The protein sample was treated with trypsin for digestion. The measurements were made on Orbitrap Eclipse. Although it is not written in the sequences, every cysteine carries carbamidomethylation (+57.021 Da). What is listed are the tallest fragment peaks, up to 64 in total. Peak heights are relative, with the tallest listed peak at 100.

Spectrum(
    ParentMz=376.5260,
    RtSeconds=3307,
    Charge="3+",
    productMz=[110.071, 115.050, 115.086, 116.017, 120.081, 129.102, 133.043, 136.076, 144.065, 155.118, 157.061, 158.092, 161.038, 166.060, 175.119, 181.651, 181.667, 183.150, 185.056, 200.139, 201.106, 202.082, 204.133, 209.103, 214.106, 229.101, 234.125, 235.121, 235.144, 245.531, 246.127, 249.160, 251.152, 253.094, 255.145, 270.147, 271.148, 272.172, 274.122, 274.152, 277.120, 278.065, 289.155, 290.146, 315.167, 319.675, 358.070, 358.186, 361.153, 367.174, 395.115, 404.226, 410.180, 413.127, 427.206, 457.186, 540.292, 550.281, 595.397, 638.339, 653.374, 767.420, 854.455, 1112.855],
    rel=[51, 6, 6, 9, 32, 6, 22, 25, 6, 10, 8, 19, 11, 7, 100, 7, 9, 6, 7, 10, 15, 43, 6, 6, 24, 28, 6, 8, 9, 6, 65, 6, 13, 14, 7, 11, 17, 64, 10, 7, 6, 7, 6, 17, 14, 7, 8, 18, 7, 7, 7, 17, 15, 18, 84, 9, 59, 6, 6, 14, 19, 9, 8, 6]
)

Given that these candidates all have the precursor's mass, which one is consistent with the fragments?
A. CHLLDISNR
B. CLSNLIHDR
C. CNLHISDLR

Pick B, CLSNLIHDR. b and y ions matched: 1 for A, 10 for B and 1 for C.

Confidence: almost certain
Peak assignments: 110.071 -> imm(H), 133.043 -> a1, 158.092 -> y1-NH3, 175.119 -> y1, 202.082 -> int SN, 214.106 -> y3++, 246.127 -> a2, 251.152 -> int IH, 253.094 -> int HD, 274.122 -> b2, 290.146 -> y2, 315.167 -> int LSN, 361.153 -> b3, 410.180 -> y3-NH3, 427.206 -> y3, 457.186 -> b4-H2O, 540.292 -> y4, 653.374 -> y5, 767.420 -> y6, 854.455 -> y7